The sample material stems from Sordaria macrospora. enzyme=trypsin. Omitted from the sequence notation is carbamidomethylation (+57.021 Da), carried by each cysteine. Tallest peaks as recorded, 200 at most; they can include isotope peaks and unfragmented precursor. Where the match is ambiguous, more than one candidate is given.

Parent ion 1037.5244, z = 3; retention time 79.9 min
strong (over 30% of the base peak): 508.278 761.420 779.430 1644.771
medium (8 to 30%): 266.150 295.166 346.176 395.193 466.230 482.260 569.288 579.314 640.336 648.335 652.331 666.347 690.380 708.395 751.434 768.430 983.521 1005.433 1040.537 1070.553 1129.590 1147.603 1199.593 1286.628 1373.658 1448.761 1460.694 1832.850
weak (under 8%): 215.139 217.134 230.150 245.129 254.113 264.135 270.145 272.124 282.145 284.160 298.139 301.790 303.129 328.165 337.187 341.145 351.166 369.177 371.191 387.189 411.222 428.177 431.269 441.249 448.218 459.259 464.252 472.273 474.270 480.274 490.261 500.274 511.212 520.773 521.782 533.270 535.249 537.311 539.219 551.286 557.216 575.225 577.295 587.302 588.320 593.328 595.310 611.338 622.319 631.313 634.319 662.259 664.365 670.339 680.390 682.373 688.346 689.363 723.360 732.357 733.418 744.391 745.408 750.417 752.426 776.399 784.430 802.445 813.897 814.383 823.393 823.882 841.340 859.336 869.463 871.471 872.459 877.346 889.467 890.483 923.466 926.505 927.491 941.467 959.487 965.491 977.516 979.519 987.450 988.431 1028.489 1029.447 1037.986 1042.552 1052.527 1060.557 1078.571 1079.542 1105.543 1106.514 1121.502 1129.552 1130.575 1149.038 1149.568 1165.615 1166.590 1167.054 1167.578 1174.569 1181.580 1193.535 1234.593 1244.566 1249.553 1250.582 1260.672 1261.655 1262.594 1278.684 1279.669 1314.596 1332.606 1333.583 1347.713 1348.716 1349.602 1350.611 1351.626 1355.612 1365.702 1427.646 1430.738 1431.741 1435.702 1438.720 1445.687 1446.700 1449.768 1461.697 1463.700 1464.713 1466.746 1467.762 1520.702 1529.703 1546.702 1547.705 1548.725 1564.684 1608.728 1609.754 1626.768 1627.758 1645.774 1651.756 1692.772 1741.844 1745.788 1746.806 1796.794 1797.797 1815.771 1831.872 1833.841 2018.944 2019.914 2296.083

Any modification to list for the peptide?
None to report.

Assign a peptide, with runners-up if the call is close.
APPAEISIPTTSISTPSSSSESGGTKPFTLY
ID confidence: near certain, 99%

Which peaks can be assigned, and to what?
215.139 internal TL, 217.134 internal PF-CO, 230.150 internal TK, 245.129 internal PF, 254.113 internal PSS-H2O, 266.150 b3, 272.124 internal PSS, 295.166 y2, 298.139 internal PAE, 303.129 internal SGGT, 328.165 internal PFT-H2O, 337.187 b4, 346.176 internal PFT, 387.189 internal PTTS, 395.193 internal PPAE, 411.222 internal PAEI, 448.218 b5-H2O, 459.259 internal PFTL, 466.230 b5, 474.270 internal TKPF, 500.274 internal PTTSI, 508.278 internal PPAEI, 579.314 b6, 587.302 internal PTTSIS, 595.310 internal PPAEIS, 611.338 internal PAEISI, 622.319 y5-H2O, 640.336 y5, 648.335 b7-H2O, 666.347 b7, 750.417 y6-H2O, 751.434 a8, 761.420 b8-H2O, 768.430 y6, 779.430 b8, 814.383 y16-NH3++, 926.505 y8, 983.521 y9, 1070.553 y10, 1078.571 b11, 1147.603 b12-H2O, 1165.615 b12, 1181.580 y11-H2O, 1199.593 y11, 1278.684 b13, 1286.628 y12, 1347.713 b14-H2O, 1348.716 b14-H2O 13C, 1373.658 y13, 1448.761 b15-H2O, 1449.768 b15-H2O 13C, 1460.694 y14, 1461.697 y14 13C, 1529.703 y15-H2O, 1626.768 y16-H2O, 1627.758 y16-H2O 13C, 1644.771 y16, 1645.774 y16 13C, 1832.850 y18, 1833.841 y18 13C

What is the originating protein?
PX domain-containing protein (SMACR_06654, A0A8S8ZP50), residues 2 to 32.